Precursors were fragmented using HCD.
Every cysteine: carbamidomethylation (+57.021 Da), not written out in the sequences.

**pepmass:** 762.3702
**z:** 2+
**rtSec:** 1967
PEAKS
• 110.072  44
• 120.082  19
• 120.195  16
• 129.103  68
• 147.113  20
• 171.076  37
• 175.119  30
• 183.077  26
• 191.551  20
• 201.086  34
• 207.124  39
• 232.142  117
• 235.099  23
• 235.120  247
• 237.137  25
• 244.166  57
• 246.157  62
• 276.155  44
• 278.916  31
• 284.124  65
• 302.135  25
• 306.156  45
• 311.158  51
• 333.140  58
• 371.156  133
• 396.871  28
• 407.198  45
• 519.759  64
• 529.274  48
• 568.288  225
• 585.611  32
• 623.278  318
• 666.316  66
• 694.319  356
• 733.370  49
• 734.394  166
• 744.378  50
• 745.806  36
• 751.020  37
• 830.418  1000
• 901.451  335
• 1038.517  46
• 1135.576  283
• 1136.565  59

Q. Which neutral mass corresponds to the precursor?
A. 1522.726 Da, found by subtracting 1.00728 from the m/z and multiplying the difference by 2.

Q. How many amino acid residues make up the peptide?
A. It contains 15 residues.

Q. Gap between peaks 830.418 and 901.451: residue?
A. The gap is 71.033, which matches alanine (A), residue mass 71.037.

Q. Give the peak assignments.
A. [(110.072, "imm. H"), (120.082, "imm. F"), (175.119, "y1"), (183.077, "b2-H2O"), (201.086, "b2"), (207.124, "internal PH-CO"), (232.142, "y2"), (235.120, "internal PH"), (284.124, "b3-H2O"), (302.135, "b3"), (306.156, "internal PHA"), (371.156, "b4-H2O"), (407.198, "y8-NH3²⁺"), (519.759, "y10²⁺"), (529.274, "y5"), (568.288, "y11²⁺"), (623.278, "b6"), (666.316, "b14-H2O²⁺"), (694.319, "b7"), (733.370, "y7"), (830.418, "y8"), (901.451, "y9"), (1038.517, "y10"), (1135.576, "y11")]

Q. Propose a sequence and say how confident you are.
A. [Acetyl]-SATSPHAPGFPAEGR (confidence 0.99)

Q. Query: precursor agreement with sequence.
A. Error +6.2 ppm vs. calculated m/z 762.3655.